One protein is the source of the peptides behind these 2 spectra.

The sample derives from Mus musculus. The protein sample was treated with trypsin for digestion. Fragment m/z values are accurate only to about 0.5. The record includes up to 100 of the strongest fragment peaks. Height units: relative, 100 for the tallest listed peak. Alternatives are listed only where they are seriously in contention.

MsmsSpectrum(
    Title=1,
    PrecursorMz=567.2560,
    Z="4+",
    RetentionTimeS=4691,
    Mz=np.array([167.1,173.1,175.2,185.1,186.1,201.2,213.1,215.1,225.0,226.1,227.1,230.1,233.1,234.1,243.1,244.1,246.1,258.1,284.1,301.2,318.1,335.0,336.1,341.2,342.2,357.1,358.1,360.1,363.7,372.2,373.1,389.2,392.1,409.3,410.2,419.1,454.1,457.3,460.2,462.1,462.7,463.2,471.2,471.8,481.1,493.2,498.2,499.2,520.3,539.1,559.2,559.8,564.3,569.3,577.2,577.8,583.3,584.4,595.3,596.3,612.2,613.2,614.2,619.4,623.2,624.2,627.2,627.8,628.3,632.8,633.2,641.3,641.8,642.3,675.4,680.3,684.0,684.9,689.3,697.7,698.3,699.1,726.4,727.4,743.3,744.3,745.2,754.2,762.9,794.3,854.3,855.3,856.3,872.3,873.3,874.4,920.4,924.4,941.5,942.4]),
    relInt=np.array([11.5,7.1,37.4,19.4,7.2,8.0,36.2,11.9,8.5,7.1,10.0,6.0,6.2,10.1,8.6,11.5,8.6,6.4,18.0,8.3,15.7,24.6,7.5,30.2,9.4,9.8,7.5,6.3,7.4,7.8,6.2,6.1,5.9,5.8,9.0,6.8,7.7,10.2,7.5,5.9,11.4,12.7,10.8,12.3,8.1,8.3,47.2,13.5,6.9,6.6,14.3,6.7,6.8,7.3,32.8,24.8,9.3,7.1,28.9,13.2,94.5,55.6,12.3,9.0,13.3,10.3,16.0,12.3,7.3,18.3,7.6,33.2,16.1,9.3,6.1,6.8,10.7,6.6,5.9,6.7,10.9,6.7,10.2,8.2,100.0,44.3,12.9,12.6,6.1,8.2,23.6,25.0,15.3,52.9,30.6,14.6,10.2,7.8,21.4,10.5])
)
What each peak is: y1+ at 175.2, b2+ at 225.0, y2-NH3+ at 318.1, y5++ at 372.2, b8++ at 471.2, y3-NH3+ at 481.1, y7++ at 493.2, y3+ at 498.2, y3+ M+1 at 499.2, b10++ at 577.2, y4+ at 612.2, b12++ at 641.3, b6+ at 680.3, b13++ or b18+++ at 698.3, y5+ at 743.3, y5+ M+1 at 744.3, b7+ or y13++ at 794.3, y6-H2O+ at 854.3, y6-NH3+ at 855.3, y6-NH3+ M+1 at 856.3, y6+ at 872.3, y6+ M+1 at 873.3, b8-NH3+ at 924.4, b8+ at 941.5, b8+ M+1 at 942.4
Likeliest peptide: HSKTPENFPDAGLEMNYC(+57.02)R
Match confidence: 99%
Other candidates: nothing close

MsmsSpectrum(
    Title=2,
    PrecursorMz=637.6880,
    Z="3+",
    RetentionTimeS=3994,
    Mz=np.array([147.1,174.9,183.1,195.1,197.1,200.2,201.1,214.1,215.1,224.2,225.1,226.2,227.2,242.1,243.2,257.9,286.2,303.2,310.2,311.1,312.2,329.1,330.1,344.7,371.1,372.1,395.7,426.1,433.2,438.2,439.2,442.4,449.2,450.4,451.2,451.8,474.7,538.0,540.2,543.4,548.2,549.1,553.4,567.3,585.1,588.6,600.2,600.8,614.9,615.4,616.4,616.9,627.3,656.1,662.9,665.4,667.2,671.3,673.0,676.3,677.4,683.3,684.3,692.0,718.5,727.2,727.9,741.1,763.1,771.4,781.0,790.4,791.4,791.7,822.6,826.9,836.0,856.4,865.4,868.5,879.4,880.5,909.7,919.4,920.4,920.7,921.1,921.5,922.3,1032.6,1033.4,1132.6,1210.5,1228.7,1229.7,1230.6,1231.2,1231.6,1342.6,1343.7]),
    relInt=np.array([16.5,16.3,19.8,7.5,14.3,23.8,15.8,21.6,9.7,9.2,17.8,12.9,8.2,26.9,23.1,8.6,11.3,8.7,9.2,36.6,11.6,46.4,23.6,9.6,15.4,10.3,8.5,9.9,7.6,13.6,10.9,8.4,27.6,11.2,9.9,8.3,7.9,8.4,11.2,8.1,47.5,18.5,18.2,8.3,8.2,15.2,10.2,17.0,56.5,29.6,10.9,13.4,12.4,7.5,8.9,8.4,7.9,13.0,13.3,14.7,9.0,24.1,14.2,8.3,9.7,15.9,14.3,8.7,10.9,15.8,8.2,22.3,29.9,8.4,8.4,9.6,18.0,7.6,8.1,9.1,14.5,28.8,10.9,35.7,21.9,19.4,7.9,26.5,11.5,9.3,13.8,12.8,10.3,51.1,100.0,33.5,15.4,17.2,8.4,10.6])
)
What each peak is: y1+ at 174.9, a2+ at 214.1, b2-NH3+ or y3++ at 225.1, b2+ at 242.1, b3+ at 371.1, y3+ at 449.2, y4+ at 548.2, y4+ M+1 at 549.1, y10++ at 614.9, b6-H2O+ at 665.4, y11++ at 671.3, y5+ at 676.3, b6+ at 683.3, y6+ at 790.4, b8+ at 879.4, y7+ at 919.4, y7+ M+1 at 920.4, y10+ at 1228.7
Likeliest peptide: LKEAQLPVIENKVC(+57.02)NR
Match confidence: 99%
Other candidates: nothing close

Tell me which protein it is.
Plasminogen (Plg, P20918).

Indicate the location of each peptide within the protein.
HSKTPENFPDAGLEMNYCR (409-427), LKEAQLPVIENKVCNR (718-733).

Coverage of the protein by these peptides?
Covered residues: 35/812 (4%).